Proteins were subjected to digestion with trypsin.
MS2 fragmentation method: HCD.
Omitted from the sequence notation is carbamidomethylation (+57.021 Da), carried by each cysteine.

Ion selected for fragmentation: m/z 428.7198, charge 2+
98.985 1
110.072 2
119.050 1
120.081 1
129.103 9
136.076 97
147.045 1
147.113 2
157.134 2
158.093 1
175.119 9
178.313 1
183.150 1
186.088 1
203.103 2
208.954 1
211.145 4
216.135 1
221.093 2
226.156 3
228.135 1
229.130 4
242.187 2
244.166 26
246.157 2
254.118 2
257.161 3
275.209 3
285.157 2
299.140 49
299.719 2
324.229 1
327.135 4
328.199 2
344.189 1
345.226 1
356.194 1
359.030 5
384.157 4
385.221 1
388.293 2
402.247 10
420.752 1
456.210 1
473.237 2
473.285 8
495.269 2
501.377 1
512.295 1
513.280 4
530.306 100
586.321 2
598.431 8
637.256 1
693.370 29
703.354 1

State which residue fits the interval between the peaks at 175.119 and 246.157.
Gap of 71.038 observed, consistent with residue mass 71.037 for alanine (A).

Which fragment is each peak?
175.119 -> y1 +R, 246.157 -> y2 +A, 345.226 -> y3 +V, 402.247 -> y4 +G, 473.285 -> y5 +A, 530.306 -> y6 +G, 693.370 -> y7 +Y, 327.135 -> b2 +YY, 384.157 -> b3 +G, 158.093 -> y1-NH3, 229.130 -> y2-NH3, 328.199 -> y3-NH3, 385.221 -> y4-NH3, 513.280 -> y6-NH3, 299.140 -> a2, 186.088 -> int. GAG, 221.093 -> int. YG, 228.135 -> int. AGV, 285.157 -> int. GAGV, 136.076 -> Imm-Y

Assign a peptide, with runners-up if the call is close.
YYGAGVAR, 0.99

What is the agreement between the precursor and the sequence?
Calculation gives m/z 428.7192, hence an error of +1.3 ppm.

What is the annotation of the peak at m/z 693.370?
The signal at m/z 693.370 corresponds to y7, namely the last 7 residues (YGAGVAR), charge 1+.

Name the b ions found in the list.
b2 and b3.

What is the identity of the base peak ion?
m/z 530.306 is due to y6, that is, the last 6 residues (GAGVAR), charge 1+.